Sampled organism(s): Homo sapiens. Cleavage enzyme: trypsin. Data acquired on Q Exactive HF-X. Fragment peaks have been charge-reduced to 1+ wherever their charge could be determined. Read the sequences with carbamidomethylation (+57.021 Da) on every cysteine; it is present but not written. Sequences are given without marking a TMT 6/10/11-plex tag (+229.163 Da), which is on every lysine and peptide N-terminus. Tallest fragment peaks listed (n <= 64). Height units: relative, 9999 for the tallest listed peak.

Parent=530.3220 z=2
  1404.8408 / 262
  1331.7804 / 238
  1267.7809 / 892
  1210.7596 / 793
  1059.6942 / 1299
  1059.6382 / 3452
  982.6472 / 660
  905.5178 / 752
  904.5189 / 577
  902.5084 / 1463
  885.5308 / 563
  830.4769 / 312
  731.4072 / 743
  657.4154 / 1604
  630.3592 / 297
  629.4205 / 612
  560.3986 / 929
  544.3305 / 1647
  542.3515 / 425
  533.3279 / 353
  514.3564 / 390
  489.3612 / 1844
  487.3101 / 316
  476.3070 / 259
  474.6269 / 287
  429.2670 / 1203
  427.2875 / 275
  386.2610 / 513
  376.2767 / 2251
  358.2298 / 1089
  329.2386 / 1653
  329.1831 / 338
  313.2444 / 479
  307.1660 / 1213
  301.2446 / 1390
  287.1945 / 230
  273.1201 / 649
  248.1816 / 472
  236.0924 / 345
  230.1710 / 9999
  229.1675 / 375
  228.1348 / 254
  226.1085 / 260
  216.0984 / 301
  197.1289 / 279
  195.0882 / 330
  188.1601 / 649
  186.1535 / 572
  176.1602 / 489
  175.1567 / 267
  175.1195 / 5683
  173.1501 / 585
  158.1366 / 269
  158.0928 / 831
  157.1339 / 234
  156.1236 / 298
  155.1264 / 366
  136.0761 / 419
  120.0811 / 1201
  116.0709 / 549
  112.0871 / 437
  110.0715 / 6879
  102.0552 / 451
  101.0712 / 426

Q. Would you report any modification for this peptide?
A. Negative.

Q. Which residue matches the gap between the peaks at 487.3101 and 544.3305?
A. With a residue mass of 57.0215, glycine (G) matches the gap of 57.0204.

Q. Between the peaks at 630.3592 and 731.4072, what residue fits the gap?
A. Delta = 101.0480; match: threonine (T) (residue mass 101.0477).

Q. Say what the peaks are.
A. y1 +R = 175.1195; y6 = 630.3592; y7 +T = 731.4072; b1 +V = 329.2386; b3 +TG = 487.3101; b4 +G = 544.3305; b5 +L = 657.4154; b7 +LD = 885.5308; y1-NH3 = 158.0928; y2-NH3 = 273.1201; y6-NH3^2 = 307.1660; a1 = 301.2446; a5 = 629.4205; precursor = 1059.6382; int. TGG = 216.0984; int. GGL = 228.1348; int. TGGL = 329.1831; Imm-R-NH3 = 112.0871; whole tag = 230.1710

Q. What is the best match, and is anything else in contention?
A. VTGGLLDR
Probability: 99%

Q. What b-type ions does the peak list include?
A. b1, b3, b4, b5 and b7.

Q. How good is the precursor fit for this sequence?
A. The calculated m/z equals 530.3216; accordingly, the error equals +0.7 ppm.